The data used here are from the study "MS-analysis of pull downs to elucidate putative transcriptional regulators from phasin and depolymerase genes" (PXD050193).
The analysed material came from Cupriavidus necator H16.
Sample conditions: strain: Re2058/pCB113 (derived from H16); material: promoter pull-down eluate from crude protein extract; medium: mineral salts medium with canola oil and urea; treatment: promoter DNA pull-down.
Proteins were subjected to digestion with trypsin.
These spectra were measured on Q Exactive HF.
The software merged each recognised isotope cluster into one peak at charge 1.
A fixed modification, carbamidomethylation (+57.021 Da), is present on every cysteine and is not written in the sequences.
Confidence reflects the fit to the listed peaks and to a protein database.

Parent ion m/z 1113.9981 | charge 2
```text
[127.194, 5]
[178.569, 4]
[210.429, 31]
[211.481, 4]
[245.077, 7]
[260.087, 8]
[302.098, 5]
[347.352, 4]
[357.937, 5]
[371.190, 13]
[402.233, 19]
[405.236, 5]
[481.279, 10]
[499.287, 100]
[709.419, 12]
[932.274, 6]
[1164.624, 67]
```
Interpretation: ESSGDEDDDLPEGATPLPPGTK (prob. 0.60)
Neutral mass: 2225.982 Da
Peak assignments: int DE = 245.077, int SGD = 260.087, int GDE = 302.098, y4 = 402.233, y5-H2O = 481.279, y5 = 499.287, y7 = 709.419, b9-H2O = 932.274, y12 = 1164.624